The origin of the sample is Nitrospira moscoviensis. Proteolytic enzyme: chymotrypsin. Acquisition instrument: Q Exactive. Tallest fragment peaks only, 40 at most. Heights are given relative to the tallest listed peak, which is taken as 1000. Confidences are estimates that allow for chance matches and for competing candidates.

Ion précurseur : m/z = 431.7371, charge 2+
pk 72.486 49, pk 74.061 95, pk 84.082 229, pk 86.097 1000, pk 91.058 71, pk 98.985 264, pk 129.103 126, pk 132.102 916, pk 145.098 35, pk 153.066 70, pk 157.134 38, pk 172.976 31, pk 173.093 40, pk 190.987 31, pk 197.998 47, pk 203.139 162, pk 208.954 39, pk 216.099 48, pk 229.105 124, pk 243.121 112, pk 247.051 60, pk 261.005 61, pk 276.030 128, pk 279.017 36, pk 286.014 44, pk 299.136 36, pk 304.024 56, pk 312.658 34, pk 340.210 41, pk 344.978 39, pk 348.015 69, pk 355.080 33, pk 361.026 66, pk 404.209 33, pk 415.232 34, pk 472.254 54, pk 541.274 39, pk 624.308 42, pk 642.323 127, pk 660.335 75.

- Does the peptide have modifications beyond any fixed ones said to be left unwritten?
  Negative.

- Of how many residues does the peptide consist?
  9 amino acid residues.

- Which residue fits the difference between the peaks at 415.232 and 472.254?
  With a residue mass of 57.021, glycine (G) matches the gap of 57.022.

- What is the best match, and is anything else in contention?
  KSQAGSTAL [confident, 99%]

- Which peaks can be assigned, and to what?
  86.097 imm L/I | 132.102 y1 | 84.082 imm K-NH3 | 203.139 y2 | 642.323 b7-H2O | 74.061 imm T | 660.335 b7 | 472.254 b5 | 216.099 internal SQ | 173.093 internal TA | 541.274 b6-H2O | 145.098 internal TA-CO | 415.232 b4

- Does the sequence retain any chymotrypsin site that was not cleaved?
  Zero.